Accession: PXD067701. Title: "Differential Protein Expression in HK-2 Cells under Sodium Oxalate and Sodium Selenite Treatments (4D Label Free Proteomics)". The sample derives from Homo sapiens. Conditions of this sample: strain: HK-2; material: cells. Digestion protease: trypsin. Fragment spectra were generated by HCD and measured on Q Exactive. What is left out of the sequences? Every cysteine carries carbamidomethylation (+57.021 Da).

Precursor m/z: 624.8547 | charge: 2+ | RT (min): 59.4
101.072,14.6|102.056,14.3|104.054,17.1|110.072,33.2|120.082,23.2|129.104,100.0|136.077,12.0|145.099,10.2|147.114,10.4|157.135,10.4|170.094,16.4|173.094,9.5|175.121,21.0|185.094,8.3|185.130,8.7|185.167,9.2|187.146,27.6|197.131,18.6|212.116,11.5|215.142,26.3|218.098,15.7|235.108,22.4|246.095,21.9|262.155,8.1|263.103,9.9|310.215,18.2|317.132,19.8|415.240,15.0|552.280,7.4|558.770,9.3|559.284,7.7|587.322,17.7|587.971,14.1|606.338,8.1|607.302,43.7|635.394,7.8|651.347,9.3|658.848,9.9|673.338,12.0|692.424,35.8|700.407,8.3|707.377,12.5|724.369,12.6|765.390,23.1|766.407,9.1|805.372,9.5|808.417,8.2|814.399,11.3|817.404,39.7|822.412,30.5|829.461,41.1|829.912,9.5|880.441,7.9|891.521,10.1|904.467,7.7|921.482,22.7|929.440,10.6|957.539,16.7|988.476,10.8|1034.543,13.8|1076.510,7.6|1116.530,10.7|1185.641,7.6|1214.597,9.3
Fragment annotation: y1 at 147.11 | y6 at 606.34 | y7 at 707.38 | y8 at 822.41 | y9 at 921.48 | y10 at 1034.54 | b2 at 215.14 | b7 at 700.41 | y1-18 at 129.10 | y8-17 at 805.37 | y9-17 at 904.47 | b2-18 at 197.13 | b3-18 at 310.22 | a2 at 187.15 | imm(M) at 104.05
Possible identities:
1. LTIVDTGIGMTK 50%
2. LTLVDTGIGMTK 50%
Measured neutral mass: 1247.695 Da